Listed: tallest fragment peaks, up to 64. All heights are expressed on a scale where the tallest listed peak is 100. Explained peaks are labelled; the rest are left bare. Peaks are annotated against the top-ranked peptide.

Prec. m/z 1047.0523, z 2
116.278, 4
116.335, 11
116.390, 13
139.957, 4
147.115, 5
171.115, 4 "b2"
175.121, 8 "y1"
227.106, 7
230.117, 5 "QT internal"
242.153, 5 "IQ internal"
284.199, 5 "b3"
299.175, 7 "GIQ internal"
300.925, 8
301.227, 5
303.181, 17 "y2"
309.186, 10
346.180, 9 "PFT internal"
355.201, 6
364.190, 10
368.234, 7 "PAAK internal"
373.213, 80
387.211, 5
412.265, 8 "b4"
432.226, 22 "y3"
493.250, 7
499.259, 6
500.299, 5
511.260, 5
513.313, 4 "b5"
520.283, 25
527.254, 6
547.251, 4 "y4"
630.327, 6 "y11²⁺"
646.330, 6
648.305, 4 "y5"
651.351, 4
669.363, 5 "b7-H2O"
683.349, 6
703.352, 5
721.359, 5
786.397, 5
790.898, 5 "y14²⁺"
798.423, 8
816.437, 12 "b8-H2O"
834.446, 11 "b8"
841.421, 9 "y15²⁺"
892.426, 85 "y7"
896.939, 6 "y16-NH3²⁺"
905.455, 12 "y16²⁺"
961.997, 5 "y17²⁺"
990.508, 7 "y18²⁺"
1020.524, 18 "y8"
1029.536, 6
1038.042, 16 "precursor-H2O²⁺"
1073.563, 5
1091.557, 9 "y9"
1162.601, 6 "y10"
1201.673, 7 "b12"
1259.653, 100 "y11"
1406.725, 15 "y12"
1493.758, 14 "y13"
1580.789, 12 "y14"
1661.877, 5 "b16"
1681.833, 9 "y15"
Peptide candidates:
* IGIQTSSFPAAKPFTDEQR, firm, 99%
Theoretical neutral mass: 2092.0589 Da
Explained intensity: 64%
Backbone bonds with an ion: 17 of 18

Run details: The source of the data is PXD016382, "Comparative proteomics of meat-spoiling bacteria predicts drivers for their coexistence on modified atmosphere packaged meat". Sample details: material: bacterial cells; medium: meat simulation medium; time: exponential growth phase. The peptides come from proteins digested with trypsin. The measurements used Q Exactive HF-X as the mass spectrometer and HCD for fragmentation.